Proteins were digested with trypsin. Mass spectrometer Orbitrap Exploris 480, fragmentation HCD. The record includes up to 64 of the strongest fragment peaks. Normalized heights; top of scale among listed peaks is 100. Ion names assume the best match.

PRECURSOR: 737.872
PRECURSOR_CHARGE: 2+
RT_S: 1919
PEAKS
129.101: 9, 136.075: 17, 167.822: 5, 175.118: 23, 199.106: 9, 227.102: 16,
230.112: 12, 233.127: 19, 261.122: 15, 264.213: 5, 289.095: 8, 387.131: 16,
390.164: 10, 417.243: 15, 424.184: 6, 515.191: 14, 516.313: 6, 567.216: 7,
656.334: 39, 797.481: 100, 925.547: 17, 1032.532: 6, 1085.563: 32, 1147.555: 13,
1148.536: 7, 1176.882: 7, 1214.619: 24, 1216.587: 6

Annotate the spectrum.
136.075: imm Y; 175.118: y_1; 199.106: int(PE-CO); 227.102: int(PE); 233.127: a_2; 261.122: b_2; 289.095: int(C[Carbamidomethyl]Q); 387.131: int(PEC[Carbamidomethyl]); 390.164: b_3; 417.243: y_3; 515.191: int(PEC[Carbamidomethyl]Q); 516.313: y_4; 656.334: y_11++; 797.481: y_7; 925.547: y_8; 1085.563: y_9; 1214.619: y_10

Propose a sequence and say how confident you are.
YPEC[Carbamidomethyl]QPALVIER - high, 99%